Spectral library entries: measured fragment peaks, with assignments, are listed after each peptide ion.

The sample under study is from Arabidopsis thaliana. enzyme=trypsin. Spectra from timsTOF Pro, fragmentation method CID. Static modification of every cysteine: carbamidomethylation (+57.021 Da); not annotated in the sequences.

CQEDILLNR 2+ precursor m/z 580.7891
227.0667 12
265.1329 11
272.0727 7 b(2)-NH3
272.1408 7 y(2)-NH3
289.1614 6 y(2)
300.1333 10
349.6915 12
396.2088 12
401.1326 8
402.2481 25 y(3)
406.1893 7
408.2349 6
419.1353 5
423.0055 7
469.2121 8
473.3168 6
482.7765 10
482.7905 10
492.2910 10
492.7777 11
498.3167 11
515.1700 11
515.3453 13
516.1550 7
516.3289 12
517.3398 9
518.7761 11
520.2930 9
528.7646 7
539.3359 7
544.3326 10
566.1973 4
571.7890 15 prec-H2O++
572.2983 13
572.8102 7
587.3367 6
596.3083 6
601.2189 7
604.3084 5
618.2780 7
628.4166 15 y(5)
628.5212 12
629.4404 10
696.3146 4
698.2993 8
743.4505 63 y(6)
744.4930 11
758.4197 8
786.4426 4
788.4133 8
804.4122 12
854.4874 4 y(7)-H2O
872.4987 38 y(7)
873.4816 8
874.5856 5
884.5237 10
909.5023 5
983.4826 5
983.5379 15 y(8)-NH3
985.5566 8
992.5424 5
1000.5478 8 y(8)
1006.5931 8
1161.6855 100
Confidence in the match: 0.99

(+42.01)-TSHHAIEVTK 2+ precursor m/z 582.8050
230.1562 5 y(2)-H2O
267.1964 3
268.1686 3
304.1733 5
361.1902 6
368.1701 6
381.7380 3
401.2250 3
404.2606 3
458.7564 3 y(8)-H2O++
476.2747 4 y(4)
477.2255 6 a(4)
477.2407 4
477.3110 3
484.7570 5
484.7896 3
485.7837 4
490.7588 4
505.2175 12 b(4)
508.2690 4
515.0150 4
518.7937 3
521.7402 4
522.2847 5
530.7578 5
533.7695 5
534.2492 5
543.3395 3
544.3142 3
558.2620 3
560.2592 3
560.8113 3
565.3168 5
573.8123 13 prec-H2O++
574.2868 3 prec-NH3++
576.2426 4
576.2697 11 b(5)
577.3026 3
586.3451 3
597.9586 3
610.0640 3
618.3887 3
654.6723 3
660.4061 10 y(6)
689.3585 6 b(6)
708.3493 3
725.3604 3
742.3860 5
745.3406 3
779.4410 4 y(7)-H2O
785.4449 3
790.3969 5 a(7)
797.4624 20 y(7)
814.4252 4
818.3894 19 b(7)
818.4126 4
864.4258 3
889.4626 4 a(8)
900.4792 6
917.4601 9 b(8)
934.5252 4 y(8)
959.5182 4
1164.4960 7
1164.6180 100 prec
Confidence in the match: 0.99